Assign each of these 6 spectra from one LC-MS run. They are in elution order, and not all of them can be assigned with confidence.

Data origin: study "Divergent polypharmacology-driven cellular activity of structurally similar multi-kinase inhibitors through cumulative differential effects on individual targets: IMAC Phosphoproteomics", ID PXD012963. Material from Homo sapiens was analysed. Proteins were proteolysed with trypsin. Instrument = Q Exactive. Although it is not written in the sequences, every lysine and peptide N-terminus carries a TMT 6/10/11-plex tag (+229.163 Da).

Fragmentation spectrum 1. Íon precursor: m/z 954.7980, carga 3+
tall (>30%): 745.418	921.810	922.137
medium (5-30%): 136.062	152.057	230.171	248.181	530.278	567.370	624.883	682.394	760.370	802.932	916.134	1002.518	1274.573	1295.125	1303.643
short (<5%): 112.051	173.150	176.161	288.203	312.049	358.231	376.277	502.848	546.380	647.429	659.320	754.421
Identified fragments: y1 +K = 376.277; y3 +GL = 546.380; y4 +T = 647.429; y5++ +K = 502.848; y6++ +E = 567.370; y7++ +D = 624.883; y8++ +D = 682.394; y10++ +GS = 754.421; b1 +Q = 358.231; b3 +GD = 530.278; b4 +E = 659.320; b5 +T = 760.370; y10-H2O++ = 745.418; y11-H2O++ = 802.932; y15-H3PO4++ = 1002.518; p-H3PO4+++ = 921.810; tag ion = 230.171; p-H3PO4+++ iso1 = 922.137
Assignment: QGDETPS[Phospho]TNN[Deamidated]GSDDEKTGLK via the M+1 peak - likely, 70%; or QGDETPS[Phospho]TN[Deamidated]NGSDDEKTGLK via the M+1 peak - long shot, 10%; or QGDETPS[Phospho]TNNGSDDEKTGLK via the M+2 peak - long shot, 5%

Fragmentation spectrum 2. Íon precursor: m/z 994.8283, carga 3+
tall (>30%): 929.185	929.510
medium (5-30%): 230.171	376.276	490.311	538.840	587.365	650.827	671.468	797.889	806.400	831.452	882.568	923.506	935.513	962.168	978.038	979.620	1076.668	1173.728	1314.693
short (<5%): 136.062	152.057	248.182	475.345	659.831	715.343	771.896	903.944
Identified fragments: y1 +K = 376.276; y2 +V = 475.345; y4 +PV = 671.468; y6 +PN = 882.568; y7 +P = 979.620; y7++ = 490.311; y8 +P = 1076.668; y8++ = 538.840; y9 +P = 1173.728; y9++ = 587.365; b6 = 831.452; b10-H3PO4++ = 650.827; b11-H3PO4++ = 715.343; b12-H3PO4++ = 771.896; tag ion = 230.171
Assignment: AGTRTDS[Phospho]REDEIS[Phospho]PPPPNPVVK via the M+2 peak - very likely, 95%

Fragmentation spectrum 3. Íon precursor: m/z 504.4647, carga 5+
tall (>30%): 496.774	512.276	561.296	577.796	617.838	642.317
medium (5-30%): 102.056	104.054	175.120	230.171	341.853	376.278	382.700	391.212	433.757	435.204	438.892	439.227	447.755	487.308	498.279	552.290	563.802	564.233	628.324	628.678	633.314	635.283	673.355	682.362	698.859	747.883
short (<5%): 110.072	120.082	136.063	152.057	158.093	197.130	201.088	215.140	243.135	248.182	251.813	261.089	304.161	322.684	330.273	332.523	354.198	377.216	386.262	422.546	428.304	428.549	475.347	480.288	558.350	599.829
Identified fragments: y1 +R = 175.120; y2 +E = 304.161; y3 +M = 435.204; y5 +AE = 635.283; y6++ +K = 496.774; y7++ +E = 561.296; y8++ +L = 617.838; y9++ +E = 682.362; y10++ +M = 747.883; b3++ +ERE = 322.684; b4++ +H = 391.212; b5++ +L = 447.755; b6++ +E = 512.276; b6+++ = 341.853; b7++ +M = 577.796; b8++ +E = 642.317; b8+++ = 428.549; b9++ +L = 698.859; y1-NH3 = 158.093; y7-H2O++ = 552.290; y9-H2O++ = 673.355; b4-NH3++ = 382.700; b8-H2O++ = 633.314; AE internal = 201.088; LE-CO internal = 215.140; LE internal = 243.135; EM internal = 261.089; EK internal = 487.308; EKA internal = 558.350; immonium E = 102.056; immonium M = 104.054; immonium H = 110.072; tag ion = 230.171
Assignment: EREHLEMELEKAEMER via the M+1 peak - near certain, 99%

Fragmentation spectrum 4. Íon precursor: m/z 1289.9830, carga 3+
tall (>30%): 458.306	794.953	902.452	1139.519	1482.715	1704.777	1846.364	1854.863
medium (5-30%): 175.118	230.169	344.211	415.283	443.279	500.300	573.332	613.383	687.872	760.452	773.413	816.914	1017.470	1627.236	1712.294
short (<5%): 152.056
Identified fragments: y1 +R = 175.118; y4 +LLG = 458.306; y5 +D = 573.332; y7 +AE = 773.413; y8 +E = 902.452; y9 +D = 1017.470; y10++ +K = 687.872; y12++ +EE = 816.914; y17++ = 1139.519; b1 +N = 344.211; b2 +V = 443.279; b3 +G = 500.300; b4 +I = 613.383; b5 +F = 760.452; b10++ = 794.953; a2 = 415.283; tag ion = 230.169
Assignment: NVGIFLKNEDEEEEEEEKDEAEDLLGR via the M+2 peak - very likely, 95%

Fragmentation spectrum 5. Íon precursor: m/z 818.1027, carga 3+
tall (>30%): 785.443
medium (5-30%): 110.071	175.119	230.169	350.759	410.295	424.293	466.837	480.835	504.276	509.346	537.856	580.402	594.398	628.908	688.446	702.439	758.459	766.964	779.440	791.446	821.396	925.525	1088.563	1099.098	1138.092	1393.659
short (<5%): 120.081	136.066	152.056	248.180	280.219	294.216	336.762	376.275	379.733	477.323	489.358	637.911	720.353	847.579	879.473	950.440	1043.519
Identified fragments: y1 +R = 175.119; y4 +ESL = 504.276; y6 +TD = 720.353; y7 +T = 821.396; y8 +E = 950.440; b1++ +K = 294.216; b2++ +L = 350.759; b3 +F = 847.579; b3++ = 424.293; b4++ +I = 480.835; b5++ +G = 509.346; b6++ +G = 537.856; b7++ +L = 594.398; y13-H3PO4 = 1393.659; b8-H3PO4++ = 628.908; b9-H3PO4++ = 702.439; b10-H3PO4++ = 766.964; b13-H3PO4++ = 925.525; immonium F = 120.081; tag ion = 230.169
Assignment: KLFIGGLS[Phospho]FETTDESLR via the M+1 peak - near certain, 99%

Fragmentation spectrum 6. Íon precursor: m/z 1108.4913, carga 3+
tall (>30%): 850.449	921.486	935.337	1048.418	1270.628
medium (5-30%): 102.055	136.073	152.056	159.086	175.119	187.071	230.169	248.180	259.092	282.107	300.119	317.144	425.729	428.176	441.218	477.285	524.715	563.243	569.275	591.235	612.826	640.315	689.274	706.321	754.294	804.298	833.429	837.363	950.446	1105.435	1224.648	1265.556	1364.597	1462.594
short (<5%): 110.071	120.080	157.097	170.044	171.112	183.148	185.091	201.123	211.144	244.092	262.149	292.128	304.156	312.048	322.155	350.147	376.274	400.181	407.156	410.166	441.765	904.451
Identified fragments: y1 +R = 175.119; y2 +E = 304.156; y3 +H = 441.218; y4 +Q = 569.275; y5 +A = 640.315; y7 +PL = 850.449; y7++ = 425.729; y8 +A = 921.486; y10 +YW = 1270.628; b3 +S[Phospho]YE = 689.274; b4 +D = 804.298; b5 +M = 935.337; b6 +I = 1048.418; b7 +G = 1105.435; b10 +EEV = 1462.594; y7-NH3 = 833.429; y8-NH3 = 904.451; b4-H3PO4 = 706.321; b5-H3PO4 = 837.363; b6-H3PO4 = 950.446; b9-H3PO4 = 1265.556; PS-CO internal = 157.097; IG internal = 171.112; PL-CO internal = 183.148; PS internal = 185.091; GE internal = 187.071; PL internal = 211.144; DQ internal = 244.092; EE internal = 259.092; PSD-H2O internal = 282.107; QY internal = 292.128; PSD internal = 300.119; YW-CO internal = 322.155; YW internal = 350.147; DQY internal = 407.156; PSDQ internal = 428.176; PSDQY internal = 591.235; immonium E = 102.055; immonium H = 110.071; immonium Y = 136.073; tag ion = 230.169
Assignment: S[Phospho]YEDMIGEEVPSDQYYWAPLAQHER via the M+1 peak - very likely, 95%